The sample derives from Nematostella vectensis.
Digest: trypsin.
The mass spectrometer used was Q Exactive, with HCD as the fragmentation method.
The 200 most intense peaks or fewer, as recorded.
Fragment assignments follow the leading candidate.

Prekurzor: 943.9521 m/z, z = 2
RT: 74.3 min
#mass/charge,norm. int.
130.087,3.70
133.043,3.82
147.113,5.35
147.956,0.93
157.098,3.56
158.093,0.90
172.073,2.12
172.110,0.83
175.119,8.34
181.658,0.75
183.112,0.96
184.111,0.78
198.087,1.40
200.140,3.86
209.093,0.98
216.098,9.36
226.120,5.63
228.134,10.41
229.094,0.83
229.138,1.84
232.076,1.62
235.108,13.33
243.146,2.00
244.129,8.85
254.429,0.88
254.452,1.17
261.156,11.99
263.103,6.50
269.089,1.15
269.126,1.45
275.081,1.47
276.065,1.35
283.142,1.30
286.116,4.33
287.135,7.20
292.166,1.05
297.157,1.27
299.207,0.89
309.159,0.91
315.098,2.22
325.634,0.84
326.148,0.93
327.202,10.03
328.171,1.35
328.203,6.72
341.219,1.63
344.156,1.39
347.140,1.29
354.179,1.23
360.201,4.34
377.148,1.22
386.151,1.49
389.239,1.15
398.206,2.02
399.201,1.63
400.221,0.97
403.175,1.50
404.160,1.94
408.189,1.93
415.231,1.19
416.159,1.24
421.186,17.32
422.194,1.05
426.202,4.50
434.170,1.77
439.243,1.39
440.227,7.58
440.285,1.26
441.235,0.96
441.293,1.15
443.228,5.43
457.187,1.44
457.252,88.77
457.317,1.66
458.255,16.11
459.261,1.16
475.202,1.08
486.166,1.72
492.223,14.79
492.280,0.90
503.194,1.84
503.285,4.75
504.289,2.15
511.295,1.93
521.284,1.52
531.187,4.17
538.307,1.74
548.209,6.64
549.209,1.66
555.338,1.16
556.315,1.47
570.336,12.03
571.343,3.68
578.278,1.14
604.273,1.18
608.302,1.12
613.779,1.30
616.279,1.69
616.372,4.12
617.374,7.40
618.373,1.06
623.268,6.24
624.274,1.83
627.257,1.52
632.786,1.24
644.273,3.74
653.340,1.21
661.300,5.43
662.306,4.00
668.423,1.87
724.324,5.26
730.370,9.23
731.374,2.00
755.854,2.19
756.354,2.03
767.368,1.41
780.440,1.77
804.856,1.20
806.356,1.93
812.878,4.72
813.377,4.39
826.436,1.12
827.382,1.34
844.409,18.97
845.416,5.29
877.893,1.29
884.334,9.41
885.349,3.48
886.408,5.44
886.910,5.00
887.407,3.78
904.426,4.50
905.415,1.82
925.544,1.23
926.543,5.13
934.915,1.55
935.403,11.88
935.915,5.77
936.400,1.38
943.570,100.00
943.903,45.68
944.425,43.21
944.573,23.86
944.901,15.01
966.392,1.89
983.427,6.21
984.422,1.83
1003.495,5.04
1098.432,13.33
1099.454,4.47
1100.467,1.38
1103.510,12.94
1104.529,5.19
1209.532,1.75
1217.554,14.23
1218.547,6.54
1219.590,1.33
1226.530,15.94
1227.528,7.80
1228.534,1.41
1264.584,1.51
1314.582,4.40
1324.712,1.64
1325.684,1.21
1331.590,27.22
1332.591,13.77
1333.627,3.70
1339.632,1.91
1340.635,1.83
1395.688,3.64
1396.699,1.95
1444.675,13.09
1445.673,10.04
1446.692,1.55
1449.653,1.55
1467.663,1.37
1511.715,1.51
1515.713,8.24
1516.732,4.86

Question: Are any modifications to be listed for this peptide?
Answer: Yes, it is modified: carbamidomethylation on C9 and carbamidomethylation on C12.

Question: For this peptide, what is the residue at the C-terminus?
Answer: Arginine, symbol R.

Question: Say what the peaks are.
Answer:
175.119 → y1+
360.201 → y3+
457.252 → y4+
570.336 → y5+
730.370 → y6+
844.409 → y7+
1103.510 → y9+
1217.554 → y10+
1331.590 → y11+
1444.675 → y12+
1515.713 → y13+
157.098 → b2+
244.129 → b3+
443.228 → b5+
556.315 → b6+
158.093 → y1-NH3+
439.243 → y4-H2O+
440.227 → y4-NH3+
827.382 → y7-NH3+
1314.582 → y11-NH3+
226.120 → b3-H2O+
354.179 → b4-H2O+
426.202 → b5-NH3+
538.307 → b6-H2O+
767.368 → b8-NH3+
415.231 → a5+
198.087 → int. SQ-H2O
200.140 → int. LN-CO
216.098 → int. SQ
228.134 → int. LN
229.094 → int. NN
269.126 → int. SQA-H2O
275.081 → int. NC(+57.02)
283.142 → int. PGQ
287.135 → int. SQA
400.221 → int. SQAL
133.043 → Imm-C(cam)
229.138 → int. LN 13C
458.255 → y4+ 13C
459.261 → y4+ 13C2
571.343 → y5+ 13C
731.374 → y6+ 13C
845.416 → y7+ 13C
1218.547 → y10+ 13C
1332.591 → y11+ 13C
1445.673 → y12+ 13C

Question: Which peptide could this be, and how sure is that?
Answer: GVSQALNNC(+57.02)VNC(+57.02)LPGQR
Confidence: 0.99
Lower-ranked matches: n/a